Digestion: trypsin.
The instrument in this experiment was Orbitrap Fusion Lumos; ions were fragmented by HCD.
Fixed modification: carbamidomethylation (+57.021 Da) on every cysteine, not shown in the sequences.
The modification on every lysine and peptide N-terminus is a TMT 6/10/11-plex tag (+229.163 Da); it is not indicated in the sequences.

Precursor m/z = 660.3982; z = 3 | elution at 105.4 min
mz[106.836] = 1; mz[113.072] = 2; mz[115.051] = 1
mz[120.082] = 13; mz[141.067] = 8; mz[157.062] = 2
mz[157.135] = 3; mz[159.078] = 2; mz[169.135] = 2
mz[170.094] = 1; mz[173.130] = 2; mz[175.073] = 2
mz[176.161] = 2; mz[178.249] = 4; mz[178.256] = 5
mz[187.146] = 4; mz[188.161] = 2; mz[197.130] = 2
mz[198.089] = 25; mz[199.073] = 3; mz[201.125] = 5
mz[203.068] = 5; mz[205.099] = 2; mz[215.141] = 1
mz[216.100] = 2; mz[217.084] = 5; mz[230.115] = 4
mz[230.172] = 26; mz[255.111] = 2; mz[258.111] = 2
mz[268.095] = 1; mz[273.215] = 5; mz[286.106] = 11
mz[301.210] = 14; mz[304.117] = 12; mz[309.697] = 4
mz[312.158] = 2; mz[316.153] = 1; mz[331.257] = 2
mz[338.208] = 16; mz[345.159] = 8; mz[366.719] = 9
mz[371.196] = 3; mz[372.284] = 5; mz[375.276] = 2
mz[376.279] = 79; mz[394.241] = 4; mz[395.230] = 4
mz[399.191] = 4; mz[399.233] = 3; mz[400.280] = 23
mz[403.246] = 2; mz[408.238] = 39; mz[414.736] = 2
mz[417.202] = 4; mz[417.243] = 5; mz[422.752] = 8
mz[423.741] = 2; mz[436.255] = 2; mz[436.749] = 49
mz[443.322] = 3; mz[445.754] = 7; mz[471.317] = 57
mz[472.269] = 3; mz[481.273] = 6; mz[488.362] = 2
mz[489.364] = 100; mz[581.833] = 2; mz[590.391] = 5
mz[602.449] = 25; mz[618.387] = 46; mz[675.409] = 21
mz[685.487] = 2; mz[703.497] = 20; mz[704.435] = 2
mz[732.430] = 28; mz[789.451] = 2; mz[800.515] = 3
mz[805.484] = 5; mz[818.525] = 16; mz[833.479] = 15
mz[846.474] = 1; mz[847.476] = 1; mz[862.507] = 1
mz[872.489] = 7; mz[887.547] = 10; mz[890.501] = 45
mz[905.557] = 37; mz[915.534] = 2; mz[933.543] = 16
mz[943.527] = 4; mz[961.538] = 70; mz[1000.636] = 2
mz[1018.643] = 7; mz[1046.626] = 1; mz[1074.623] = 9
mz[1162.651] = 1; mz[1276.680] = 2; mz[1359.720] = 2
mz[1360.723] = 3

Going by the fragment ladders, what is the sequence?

Converting the precursor at m/z 660.3982 (3+) to neutral mass gives 1978.173 Da.

The y series goes from the C-terminus, and its starting value is water plus a proton (19.018):
y1 376.279: +357.261 = K(+229.16)
y2 489.364: +113.085 = L/I
y3 602.449: +113.085 = L/I
y4 703.497: +101.048 = T
y5 818.525: +115.028 = D
y6 905.557: +87.032 = S
y7 1018.643: +113.086 = L/I
From the end of the y ladder to the whole peptide (MH+): 960.54 = a gap of unknown composition

b series (read from the N-terminus; start 1.007, a proton):
b1 301.210: +300.203 = A with the terminal +229.16
b2 400.280: +99.070 = V
b3 471.317: +71.037 = A
b4 618.387: +147.070 = F
b5 675.409: +57.022 = G
b6 732.430: +57.021 = G
b7 833.479: +101.049 = T
b8 890.501: +57.022 = G
b9 961.538: +71.037 = A
b10 1074.623: +113.085 = L/I
b12 1276.680: +202.057 = maybe D + S; order not shown

The peptide in the match is AVAFGGTGAISDTLLK, at 1978.150 Da by calculation. The mass differences alone cannot distinguish L from I.

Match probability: 0.99
Annotation: 489.364: y2, 376.279: y1, 961.538: b9, 471.317: b3, 618.387: b4, 890.501: b8, 905.557: y6, 732.430: b6, 230.172: tag ion, 602.449: y3, 198.089: internal GGT-H2O, 400.280: b2, 675.409: b5, 703.497: y4, 818.525: y5, 933.543: a9, 833.479: b7, 301.210: b1, 120.082: immonium F, 304.117: internal SDT, 286.106: internal SDT-H2O, 887.547: y6-H2O, 1074.623: b10, 141.067: internal GT-H2O, 872.489: b8-H2O, 1018.643: y7, 217.084: internal DT, 372.284: a2, 201.125: internal IS, 203.068: internal SD, 590.391: a4, 805.484: a7, 273.215: a1, 187.146: internal TL-CO, 943.527: b9-H2O, 230.115: internal TGA, 417.202: internal ISDT, 199.073: internal DT-H2O, 443.322: a3, 800.515: y5-H2O, 1360.723: b13-H2O M+1, 159.078: internal GT, 197.130: internal TL-H2O, 1276.680: b12, 685.487: y4-H2O, 175.073: internal SD-CO, 205.099: internal FG, 704.435: a6, 1000.636: y7-H2O, 216.100: internal GGT, 173.130: internal IS-CO, 1359.720: b13-H2O, 1046.626: a10, 215.141: internal TL, 862.507: a8, 115.051: internal GG, 316.153: internal ISD